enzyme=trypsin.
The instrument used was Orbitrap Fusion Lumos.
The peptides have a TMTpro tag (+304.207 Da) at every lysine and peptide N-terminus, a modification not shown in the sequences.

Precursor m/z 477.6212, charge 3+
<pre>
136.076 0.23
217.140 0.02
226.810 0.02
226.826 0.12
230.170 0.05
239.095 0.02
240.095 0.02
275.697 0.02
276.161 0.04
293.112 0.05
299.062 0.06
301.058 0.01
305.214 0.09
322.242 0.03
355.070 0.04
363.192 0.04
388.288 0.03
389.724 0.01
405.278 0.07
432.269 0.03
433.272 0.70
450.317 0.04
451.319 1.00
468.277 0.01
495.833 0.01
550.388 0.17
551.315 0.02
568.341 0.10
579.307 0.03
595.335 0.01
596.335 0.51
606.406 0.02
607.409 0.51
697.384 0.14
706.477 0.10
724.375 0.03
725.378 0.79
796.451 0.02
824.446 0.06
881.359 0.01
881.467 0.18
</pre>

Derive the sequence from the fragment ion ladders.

The precursor has m/z 477.6212 and charge 3+, which gives a neutral mass of 1429.842 Da.

y ladder (C-terminus first), start = water + proton (19.018):
y1 451.319: +432.301 = K(+304.21)
y2 550.388: +99.069 = V
y3 607.409: +57.021 = G
y4 706.477: +99.068 = V
End of the y ladder to MH+: 724.37 = unidentified residues

Beginning at a proton (1.007), read the b ions from the N-terminus:
b1 433.272: +432.265 = Q with the terminal +304.21
b2 596.335: +163.063 = Y
b3 725.378: +129.043 = E
b4 824.446: +99.068 = V
b5 881.467: +57.021 = G
Step from the final b ion to the whole peptide (MH+ - H2O): 531.37 = tentatively K(+304.21) + V, order unknown

The spectrum is assigned to QYEVGVK, calculated mass 1429.843 Da.

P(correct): 0.99
Ions assigned:
451.319 y1
725.378 b3
433.272 b1
607.409 y3
596.335 b2
136.076 immonium Y
881.467 b5
550.388 y2
697.384 a3
568.341 a2
706.477 y4
305.214 whole tag
405.278 a1
824.446 b4
293.112 internal-YE
579.307 b2-NH3
796.451 a4
275.697 y2^2